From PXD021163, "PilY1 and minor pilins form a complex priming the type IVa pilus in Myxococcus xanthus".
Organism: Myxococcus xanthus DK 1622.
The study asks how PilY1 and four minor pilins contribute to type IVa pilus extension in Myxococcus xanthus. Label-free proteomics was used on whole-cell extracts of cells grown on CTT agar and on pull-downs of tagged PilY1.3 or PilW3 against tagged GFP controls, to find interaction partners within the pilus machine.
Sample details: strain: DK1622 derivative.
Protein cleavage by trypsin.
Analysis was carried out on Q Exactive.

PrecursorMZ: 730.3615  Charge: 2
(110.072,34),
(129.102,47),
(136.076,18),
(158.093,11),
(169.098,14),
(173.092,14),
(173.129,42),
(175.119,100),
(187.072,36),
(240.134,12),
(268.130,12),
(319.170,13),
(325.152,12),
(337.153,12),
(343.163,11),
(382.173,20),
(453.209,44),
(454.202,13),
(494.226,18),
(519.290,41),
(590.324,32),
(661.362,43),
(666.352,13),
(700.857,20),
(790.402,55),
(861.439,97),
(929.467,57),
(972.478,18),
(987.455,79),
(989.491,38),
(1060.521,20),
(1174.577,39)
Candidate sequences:
* EGVNAQAEAAGSSLR | almost certain, 99%
Mass error: +1.5 ppm; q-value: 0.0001; Protein: Siderophore biosynthesis aminotransferase (MXAN_3640, Q1D696); Residues: 337-351; Residues the ladder does not order: E1-G2, G11-L14
Fragment assignments: y1+ 175.12, y9+ 861.44, y8+ 790.40, b5-H2O+ 453.21, y7+ 661.36, y5+ 519.29, y12+ 1174.58, y10+ 989.49, b2+ 187.07, y6+ 590.32, y11+ 1060.52, b4-H2O+ 382.17, y10-NH3+ 972.48, b5-NH3+ 454.20, b3-H2O+ 268.13, y1-NH3+ 158.09